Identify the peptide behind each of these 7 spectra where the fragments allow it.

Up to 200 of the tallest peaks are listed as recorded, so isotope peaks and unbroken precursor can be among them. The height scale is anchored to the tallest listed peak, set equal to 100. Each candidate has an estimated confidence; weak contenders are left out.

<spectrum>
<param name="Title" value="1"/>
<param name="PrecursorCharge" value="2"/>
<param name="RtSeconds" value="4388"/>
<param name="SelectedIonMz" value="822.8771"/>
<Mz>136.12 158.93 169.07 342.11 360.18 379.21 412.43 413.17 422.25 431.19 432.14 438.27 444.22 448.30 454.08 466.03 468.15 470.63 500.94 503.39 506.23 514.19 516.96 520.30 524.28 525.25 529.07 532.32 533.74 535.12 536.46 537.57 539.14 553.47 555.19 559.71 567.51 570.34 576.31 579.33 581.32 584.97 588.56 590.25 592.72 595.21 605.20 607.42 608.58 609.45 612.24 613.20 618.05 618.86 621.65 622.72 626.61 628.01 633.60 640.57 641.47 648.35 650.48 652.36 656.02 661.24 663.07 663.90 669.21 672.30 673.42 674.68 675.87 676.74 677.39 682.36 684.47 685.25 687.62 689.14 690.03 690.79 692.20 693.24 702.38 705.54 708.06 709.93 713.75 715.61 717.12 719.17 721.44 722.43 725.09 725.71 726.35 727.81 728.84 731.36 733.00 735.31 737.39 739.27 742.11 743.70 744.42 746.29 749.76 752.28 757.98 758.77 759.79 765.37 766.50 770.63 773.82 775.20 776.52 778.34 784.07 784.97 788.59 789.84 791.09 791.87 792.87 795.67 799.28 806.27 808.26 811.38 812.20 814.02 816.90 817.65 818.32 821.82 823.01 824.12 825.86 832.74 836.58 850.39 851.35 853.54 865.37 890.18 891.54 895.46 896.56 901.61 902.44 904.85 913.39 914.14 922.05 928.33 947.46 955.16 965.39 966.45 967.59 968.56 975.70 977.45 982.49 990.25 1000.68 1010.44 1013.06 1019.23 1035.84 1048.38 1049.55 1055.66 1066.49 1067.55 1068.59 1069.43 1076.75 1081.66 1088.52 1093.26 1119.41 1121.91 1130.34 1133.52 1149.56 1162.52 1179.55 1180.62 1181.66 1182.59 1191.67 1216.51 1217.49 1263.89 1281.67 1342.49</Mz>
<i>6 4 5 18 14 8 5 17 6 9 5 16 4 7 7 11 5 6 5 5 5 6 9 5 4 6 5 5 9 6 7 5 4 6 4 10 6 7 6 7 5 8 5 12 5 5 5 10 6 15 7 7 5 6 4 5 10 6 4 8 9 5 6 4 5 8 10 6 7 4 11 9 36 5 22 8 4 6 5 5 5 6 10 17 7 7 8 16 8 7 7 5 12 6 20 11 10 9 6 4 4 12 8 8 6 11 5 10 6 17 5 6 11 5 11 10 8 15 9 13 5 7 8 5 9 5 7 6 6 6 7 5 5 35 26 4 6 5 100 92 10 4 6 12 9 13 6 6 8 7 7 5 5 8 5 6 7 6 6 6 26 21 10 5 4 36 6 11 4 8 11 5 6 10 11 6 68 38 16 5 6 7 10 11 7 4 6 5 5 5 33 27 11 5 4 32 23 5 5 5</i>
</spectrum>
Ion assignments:
379.21	y3
607.42	y5
721.44	y6
850.39	y7
965.39	y8
1066.49	y9
1179.55	y10
1342.49	y11
158.93	b2
466.03	b5
579.33	b6
1162.52	y10-NH3
1149.56	b11-H2O
438.27	a5
652.36	a7
590.25	y5-NH3 or y10²⁺
814.02	precursor-H2O²⁺
136.12	imm(Y)
722.43	y6 M+1
1067.55	y9 M+1
1180.62	y10 M+1
Proposed peptides:
1. SASGYLTDENEVGFR | 99%
Elemental formula: C70H105N19O27
Precursor mass error: -1.9 ppm
Taxon: Homo sapiens
Order not fixed by the main ion series: S1-A2, S3-G4, E11-V12, G13-R15

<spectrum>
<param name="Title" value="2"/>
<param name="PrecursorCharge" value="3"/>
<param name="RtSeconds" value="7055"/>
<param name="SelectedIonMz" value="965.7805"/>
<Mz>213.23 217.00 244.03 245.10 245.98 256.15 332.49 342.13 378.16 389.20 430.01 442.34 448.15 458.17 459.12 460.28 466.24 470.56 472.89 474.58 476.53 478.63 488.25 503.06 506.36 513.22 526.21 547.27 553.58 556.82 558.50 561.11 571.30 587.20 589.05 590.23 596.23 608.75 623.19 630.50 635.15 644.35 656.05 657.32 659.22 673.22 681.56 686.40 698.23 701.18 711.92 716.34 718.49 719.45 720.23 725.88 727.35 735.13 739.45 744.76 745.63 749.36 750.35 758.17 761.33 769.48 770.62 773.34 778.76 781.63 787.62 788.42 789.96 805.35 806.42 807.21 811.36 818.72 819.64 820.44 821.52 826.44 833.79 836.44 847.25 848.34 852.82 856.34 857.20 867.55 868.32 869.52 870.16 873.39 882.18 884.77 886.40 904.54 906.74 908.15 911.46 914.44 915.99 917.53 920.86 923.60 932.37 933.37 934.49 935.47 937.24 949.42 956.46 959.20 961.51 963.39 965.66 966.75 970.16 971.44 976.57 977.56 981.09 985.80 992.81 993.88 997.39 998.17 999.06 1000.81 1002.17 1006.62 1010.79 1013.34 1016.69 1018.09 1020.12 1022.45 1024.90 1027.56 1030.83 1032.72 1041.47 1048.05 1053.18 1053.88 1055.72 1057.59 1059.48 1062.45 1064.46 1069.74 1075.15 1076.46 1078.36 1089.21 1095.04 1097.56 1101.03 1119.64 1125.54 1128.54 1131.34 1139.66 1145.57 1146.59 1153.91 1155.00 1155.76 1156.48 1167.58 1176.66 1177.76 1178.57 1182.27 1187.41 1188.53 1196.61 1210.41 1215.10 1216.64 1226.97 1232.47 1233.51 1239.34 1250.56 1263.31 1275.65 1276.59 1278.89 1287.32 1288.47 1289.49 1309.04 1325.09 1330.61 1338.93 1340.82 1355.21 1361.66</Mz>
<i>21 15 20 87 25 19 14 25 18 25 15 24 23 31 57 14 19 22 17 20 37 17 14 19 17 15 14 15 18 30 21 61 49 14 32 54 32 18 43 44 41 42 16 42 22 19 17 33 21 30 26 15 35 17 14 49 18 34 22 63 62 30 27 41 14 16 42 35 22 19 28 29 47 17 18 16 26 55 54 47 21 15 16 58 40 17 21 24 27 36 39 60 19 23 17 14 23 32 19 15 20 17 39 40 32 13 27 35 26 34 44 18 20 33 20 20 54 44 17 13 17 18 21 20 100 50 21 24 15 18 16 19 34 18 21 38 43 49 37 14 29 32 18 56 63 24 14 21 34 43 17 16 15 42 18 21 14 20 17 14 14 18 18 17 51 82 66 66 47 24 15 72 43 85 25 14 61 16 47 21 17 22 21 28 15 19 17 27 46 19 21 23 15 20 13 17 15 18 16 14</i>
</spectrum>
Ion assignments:
244.03	y2
718.49	y6
847.25	y7
1176.66	y10
1275.65	y11
1062.45	y18²⁺
1153.91	y20²⁺
1210.41	y21²⁺
389.20	b4
686.40	b7
773.34	b8
1024.90	b19²⁺
719.45	y6 M+1
848.34	y7 M+1
1177.76	y10 M+1
Proposed peptides:
1. AM[+15.9949]GISIPSPVM[+15.9949]ENNFVDLTEDTEEPK | 90%
Elemental formula: C123H195N29O47S2
Precursor mass error: -0.2 ppm
Taxon: Homo sapiens
Order not fixed by the main ion series: A1-I4, P9-F15, D17-T19, D21-E24, P25-K26

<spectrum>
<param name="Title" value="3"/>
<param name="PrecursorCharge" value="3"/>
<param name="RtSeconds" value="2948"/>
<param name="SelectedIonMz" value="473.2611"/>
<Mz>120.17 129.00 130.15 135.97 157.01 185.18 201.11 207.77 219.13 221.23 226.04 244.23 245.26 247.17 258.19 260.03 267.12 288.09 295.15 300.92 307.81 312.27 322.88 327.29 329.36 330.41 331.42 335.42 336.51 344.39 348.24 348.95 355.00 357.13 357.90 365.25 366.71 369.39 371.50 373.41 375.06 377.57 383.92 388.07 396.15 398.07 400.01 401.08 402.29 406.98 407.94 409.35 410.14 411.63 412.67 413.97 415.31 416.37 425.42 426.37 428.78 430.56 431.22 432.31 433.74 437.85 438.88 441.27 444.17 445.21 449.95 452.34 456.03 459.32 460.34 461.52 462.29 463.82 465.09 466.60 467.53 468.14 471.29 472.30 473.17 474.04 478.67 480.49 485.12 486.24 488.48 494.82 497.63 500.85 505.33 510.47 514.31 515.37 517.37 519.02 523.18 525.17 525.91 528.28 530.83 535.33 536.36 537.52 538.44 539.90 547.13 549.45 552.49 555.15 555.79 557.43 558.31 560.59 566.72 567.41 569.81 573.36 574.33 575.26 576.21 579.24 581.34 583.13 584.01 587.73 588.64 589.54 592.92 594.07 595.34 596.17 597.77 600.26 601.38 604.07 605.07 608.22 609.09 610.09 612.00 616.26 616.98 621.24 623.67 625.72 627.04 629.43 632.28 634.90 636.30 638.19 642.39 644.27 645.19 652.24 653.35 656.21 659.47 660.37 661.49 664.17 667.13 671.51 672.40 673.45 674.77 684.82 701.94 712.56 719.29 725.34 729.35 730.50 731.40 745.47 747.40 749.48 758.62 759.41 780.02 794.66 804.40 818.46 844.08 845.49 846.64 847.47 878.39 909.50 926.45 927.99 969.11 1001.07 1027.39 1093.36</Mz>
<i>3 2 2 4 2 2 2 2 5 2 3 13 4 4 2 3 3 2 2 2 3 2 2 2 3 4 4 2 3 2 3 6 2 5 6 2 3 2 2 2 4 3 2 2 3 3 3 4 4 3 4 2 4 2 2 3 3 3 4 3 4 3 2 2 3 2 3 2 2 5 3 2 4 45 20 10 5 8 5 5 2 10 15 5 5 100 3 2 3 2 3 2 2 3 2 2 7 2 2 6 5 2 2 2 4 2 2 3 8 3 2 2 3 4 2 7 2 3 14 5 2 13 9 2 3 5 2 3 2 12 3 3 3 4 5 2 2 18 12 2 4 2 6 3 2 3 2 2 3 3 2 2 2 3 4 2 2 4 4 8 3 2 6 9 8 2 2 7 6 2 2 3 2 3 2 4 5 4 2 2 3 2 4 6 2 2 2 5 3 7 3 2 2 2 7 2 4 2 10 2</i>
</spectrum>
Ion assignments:
244.23	y2
600.26	y6
671.51	y7
845.49	y9
573.36	b5
660.37	b6
747.40	b7
818.46	b8
538.44	b11²⁺
120.17	imm(F)
846.64	y9 M+1
Proposed peptides:
1. KSPFLSSAEGAVPK | 99%
Elemental formula: C64H104N16O20
Precursor mass error: +0.1 ppm
Taxon: Homo sapiens
Order not fixed by the main ion series: K1-L5, E9-A11, P13-K14

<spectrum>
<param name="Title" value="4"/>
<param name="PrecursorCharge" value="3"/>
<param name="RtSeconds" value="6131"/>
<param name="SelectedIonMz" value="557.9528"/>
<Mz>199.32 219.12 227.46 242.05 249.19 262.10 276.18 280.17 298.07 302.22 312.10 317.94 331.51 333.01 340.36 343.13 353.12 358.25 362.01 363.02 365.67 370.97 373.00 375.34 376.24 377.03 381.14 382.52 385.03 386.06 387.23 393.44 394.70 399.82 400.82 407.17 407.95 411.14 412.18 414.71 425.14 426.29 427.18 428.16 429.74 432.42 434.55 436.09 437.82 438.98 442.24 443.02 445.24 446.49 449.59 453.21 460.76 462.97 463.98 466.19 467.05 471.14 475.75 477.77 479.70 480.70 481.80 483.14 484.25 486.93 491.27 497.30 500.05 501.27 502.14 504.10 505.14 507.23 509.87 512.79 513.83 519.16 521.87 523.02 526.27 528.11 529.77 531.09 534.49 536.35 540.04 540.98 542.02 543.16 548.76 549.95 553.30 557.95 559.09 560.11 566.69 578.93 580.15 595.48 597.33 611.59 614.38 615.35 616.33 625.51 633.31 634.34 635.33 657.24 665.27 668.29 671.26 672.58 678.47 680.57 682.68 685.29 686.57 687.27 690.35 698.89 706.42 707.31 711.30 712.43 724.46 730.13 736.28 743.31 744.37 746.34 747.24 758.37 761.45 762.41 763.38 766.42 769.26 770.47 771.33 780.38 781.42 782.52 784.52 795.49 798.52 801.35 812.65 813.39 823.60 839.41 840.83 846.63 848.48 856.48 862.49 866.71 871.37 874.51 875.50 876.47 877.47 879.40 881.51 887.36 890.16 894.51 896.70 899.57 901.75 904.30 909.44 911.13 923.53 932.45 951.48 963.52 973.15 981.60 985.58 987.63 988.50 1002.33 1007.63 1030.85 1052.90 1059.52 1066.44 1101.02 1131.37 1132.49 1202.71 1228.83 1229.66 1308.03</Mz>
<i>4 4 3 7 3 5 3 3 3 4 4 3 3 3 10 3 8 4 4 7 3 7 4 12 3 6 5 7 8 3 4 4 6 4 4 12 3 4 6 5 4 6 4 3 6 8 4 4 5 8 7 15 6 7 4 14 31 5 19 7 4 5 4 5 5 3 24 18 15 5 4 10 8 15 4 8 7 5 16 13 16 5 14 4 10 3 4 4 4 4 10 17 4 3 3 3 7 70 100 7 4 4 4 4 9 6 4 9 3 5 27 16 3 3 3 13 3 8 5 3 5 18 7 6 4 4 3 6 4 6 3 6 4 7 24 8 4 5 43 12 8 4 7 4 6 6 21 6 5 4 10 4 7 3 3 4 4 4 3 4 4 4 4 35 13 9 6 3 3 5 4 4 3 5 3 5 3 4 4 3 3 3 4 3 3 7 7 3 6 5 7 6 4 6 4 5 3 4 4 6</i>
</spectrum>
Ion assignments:
262.10	y2
375.34	y3
633.31	y5
761.45	y6
874.51	y7
437.82	y7²⁺
987.63	y8
501.27	b5
614.38	b6
685.29	b7
343.13	b7²⁺
798.52	b8
399.82	b8²⁺
358.25	y3-NH3
298.07	b3-NH3
597.33	b6-NH3
744.37	y6-NH3 or y13²⁺
376.24	y3 M+1
502.14	b5 M+1
762.41	y6 M+1
875.50	y7 M+1
Proposed peptides:
1. ANEEGLALLQEEIDK | 99%
Elemental formula: C71H118N18O28
Precursor mass error: +0.2 ppm
Taxon: Homo sapiens
Order not fixed by the main ion series: A1-G5, D14-K15

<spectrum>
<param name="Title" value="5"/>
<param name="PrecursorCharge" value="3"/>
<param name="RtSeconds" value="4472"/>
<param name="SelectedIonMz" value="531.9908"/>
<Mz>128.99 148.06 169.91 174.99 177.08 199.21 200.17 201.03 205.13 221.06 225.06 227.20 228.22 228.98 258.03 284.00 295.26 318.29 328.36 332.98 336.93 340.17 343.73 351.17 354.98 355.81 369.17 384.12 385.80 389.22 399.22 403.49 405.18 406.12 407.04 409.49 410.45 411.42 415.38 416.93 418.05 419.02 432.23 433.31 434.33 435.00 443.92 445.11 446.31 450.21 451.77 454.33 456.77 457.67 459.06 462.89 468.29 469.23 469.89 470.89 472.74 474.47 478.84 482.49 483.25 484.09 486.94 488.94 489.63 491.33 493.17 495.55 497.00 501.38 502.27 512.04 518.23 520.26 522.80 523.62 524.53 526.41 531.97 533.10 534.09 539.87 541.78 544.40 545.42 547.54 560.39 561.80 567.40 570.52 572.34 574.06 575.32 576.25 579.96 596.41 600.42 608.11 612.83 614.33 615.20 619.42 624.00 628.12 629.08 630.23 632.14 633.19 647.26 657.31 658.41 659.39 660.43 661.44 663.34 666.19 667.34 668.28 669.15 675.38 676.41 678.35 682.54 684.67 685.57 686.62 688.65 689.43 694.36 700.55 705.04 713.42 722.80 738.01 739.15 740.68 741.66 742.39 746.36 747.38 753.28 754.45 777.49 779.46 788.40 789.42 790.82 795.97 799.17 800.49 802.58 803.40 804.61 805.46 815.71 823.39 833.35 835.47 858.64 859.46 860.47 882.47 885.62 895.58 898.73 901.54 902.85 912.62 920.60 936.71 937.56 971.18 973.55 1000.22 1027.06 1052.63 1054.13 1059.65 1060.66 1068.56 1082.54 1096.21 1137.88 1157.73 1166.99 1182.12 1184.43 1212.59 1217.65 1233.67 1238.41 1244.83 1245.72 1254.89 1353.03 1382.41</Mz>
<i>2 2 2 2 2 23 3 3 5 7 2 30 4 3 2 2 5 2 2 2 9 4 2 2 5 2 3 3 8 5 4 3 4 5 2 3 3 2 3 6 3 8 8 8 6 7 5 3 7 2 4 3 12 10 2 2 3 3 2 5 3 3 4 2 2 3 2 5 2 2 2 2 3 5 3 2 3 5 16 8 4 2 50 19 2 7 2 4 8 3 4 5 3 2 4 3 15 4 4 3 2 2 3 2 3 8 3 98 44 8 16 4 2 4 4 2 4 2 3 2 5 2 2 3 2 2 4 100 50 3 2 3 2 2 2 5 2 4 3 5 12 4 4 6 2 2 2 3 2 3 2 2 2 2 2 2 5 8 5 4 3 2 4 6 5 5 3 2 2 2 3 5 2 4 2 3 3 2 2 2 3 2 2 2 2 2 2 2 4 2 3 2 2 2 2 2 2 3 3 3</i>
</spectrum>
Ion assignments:
336.93	y7²⁺
628.12	y13²⁺
684.67	y14²⁺
227.20	b2
199.21	a2
Proposed peptides:
1. LLLVLVSALSAGSHLT | 70%

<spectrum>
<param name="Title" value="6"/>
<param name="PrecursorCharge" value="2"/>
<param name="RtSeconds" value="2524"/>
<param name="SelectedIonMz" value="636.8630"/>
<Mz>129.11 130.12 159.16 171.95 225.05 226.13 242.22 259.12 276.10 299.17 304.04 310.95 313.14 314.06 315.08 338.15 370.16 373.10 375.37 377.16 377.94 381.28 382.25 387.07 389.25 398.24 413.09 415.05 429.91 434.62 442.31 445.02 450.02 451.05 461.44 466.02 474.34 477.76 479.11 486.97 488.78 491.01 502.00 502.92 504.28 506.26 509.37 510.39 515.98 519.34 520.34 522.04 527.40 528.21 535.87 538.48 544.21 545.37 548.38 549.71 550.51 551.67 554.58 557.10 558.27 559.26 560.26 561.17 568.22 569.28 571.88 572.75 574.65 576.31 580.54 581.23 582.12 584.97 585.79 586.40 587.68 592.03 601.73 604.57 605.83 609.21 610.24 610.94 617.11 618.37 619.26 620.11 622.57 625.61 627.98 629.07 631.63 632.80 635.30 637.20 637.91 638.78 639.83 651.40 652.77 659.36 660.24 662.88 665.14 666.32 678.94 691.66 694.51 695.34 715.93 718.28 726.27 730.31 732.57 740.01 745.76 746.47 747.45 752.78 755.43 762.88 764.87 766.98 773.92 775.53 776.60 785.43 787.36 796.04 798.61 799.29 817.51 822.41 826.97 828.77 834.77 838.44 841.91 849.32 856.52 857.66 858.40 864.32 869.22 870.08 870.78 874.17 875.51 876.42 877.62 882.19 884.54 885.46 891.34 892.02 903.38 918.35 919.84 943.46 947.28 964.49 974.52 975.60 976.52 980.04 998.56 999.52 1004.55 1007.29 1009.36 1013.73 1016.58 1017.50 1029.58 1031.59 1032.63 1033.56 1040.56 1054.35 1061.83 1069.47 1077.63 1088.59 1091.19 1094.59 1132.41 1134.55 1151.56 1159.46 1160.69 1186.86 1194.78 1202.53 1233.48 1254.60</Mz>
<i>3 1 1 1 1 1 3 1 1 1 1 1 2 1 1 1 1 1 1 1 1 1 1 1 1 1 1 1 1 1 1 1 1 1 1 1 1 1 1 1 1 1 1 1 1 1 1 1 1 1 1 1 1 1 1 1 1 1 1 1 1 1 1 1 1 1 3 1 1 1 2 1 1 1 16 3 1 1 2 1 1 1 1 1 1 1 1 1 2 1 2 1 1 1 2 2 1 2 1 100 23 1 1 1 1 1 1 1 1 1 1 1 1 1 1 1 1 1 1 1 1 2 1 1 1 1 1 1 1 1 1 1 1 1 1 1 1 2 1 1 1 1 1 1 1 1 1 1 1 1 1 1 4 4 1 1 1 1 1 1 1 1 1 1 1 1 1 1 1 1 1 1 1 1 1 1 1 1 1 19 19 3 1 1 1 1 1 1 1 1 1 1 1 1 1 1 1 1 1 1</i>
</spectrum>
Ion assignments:
276.10	y2
389.25	y3
746.47	y6
875.51	y7
974.52	y8
1031.59	y9
580.54	y10²⁺
242.22	b2
299.17	b3
398.24	b4
527.40	b5
785.43	b7
884.54	b8
381.28	b4-NH3
627.98	precursor-H2O²⁺
747.45	y6 M+1
Proposed peptides:
1. IKGVEEEVLTR | 99%
Elemental formula: C55H97N15O19
Precursor mass error: +2.3 ppm
Taxon: Homo sapiens
Order not fixed by the main ion series: T10-R11

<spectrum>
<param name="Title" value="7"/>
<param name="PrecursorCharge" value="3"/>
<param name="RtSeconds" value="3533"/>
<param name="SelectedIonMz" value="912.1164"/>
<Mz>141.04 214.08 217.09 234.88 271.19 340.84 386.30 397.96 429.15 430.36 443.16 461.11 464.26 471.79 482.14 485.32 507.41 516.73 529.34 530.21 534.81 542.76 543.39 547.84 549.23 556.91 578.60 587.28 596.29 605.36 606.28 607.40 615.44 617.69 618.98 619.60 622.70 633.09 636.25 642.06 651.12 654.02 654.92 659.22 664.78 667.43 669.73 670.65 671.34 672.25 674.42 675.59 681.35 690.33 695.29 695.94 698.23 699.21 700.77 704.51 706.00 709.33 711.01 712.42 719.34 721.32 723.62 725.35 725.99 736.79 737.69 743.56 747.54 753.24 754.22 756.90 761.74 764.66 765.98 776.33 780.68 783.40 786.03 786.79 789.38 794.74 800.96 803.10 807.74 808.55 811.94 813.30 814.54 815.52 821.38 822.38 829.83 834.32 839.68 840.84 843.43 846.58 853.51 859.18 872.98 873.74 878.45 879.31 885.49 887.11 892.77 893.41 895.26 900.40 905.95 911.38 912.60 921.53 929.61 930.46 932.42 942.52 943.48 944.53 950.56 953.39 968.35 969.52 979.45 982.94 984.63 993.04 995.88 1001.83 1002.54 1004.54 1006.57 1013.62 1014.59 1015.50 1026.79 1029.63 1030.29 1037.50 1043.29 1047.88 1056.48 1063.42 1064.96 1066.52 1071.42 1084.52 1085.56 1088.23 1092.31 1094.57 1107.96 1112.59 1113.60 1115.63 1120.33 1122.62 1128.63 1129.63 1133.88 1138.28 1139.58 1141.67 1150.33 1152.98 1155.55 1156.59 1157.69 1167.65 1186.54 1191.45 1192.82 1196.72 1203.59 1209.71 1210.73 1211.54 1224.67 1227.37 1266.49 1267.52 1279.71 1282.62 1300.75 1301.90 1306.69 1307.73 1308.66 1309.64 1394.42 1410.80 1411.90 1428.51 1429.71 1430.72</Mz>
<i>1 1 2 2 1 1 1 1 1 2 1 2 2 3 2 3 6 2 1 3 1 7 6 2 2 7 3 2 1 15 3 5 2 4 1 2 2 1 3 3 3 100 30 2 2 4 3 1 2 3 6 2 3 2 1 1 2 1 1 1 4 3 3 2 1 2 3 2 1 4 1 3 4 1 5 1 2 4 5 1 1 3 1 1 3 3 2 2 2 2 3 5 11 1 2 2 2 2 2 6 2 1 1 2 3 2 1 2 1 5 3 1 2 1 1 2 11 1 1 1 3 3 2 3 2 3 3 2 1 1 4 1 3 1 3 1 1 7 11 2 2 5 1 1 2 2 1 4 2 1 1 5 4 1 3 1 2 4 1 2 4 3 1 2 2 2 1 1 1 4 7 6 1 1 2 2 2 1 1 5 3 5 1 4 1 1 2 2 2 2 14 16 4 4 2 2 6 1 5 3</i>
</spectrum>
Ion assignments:
944.53	y9
1112.59	y11
1209.71	y12
605.36	y12²⁺
1306.69	y13
654.02	y13²⁺
461.11	b4
615.44	b6
814.54	b8
942.52	b10
1013.62	b11
1084.52	b12
1155.55	b13
815.52	b8 M+1
943.48	b10 M+1
1113.60	y11 M+1
1156.59	b13 M+1
1210.73	y12 M+1
Proposed peptides:
1. LLSM[+15.9949]PGAQGAAAAGSEPPPATTSPEGQPK | 98%
Elemental formula: C116H188N32O42S
Precursor mass error: -0.2 ppm
Taxon: Homo sapiens
Order not fixed by the main ion series: L1-M4, P5-G6, A7-Q8, G9-A10, G14-E16, P19-A20, T21-K29

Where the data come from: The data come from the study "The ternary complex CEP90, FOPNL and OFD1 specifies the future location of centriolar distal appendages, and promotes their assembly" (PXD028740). organism=Homo sapiens. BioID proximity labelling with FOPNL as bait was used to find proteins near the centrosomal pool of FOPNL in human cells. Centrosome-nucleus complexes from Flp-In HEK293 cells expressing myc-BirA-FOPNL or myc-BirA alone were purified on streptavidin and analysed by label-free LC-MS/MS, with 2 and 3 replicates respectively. Sample conditions: strain: HEK293 Flp-In T-REx; material: centrosome-nucleus complexes; extract: streptavidin pull-down (BioID). Protease used: trypsin. The spectra come from Orbitrap Fusion, and fragmentation was by CID. Fragments were measured at unit resolution, so match them within 0.5 m/z.